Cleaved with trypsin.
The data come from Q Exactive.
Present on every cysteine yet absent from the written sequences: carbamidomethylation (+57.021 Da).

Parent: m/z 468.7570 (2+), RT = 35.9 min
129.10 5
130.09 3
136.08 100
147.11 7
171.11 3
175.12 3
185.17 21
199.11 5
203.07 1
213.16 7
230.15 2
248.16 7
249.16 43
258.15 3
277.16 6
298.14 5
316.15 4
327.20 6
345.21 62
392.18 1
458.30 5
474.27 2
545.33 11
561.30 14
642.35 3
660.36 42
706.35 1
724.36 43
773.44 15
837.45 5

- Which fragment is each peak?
  248.16 y2 +TK, 345.21 y3 +P, 458.30 y4 +L, 545.33 y5 +S, 660.36 y6 +D, 773.44 y7 +L, 277.16 b2 +YL, 392.18 b3 +D, 129.10 y1-H2O, 130.09 y1-NH3, 230.15 y2-H2O, 327.20 y3-H2O, 642.35 y6-H2O, 249.16 a2, 171.11 int. PT-CO, 199.11 int. PT, 203.07 int. DS, 298.14 int. LDS-H2O, 316.15 int. LDS, 136.08 imm(Y)

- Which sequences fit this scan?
  YLDSLPTK, very strong, 99%

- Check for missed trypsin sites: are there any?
  No missed cleavages.

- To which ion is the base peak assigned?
  What appears at m/z 136.08 is imm(Y), namely the immonium ion of tyrosine.

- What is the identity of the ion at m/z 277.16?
  That's b2 at m/z 277.16, in other words the first 2 residues (YL), charge 1+.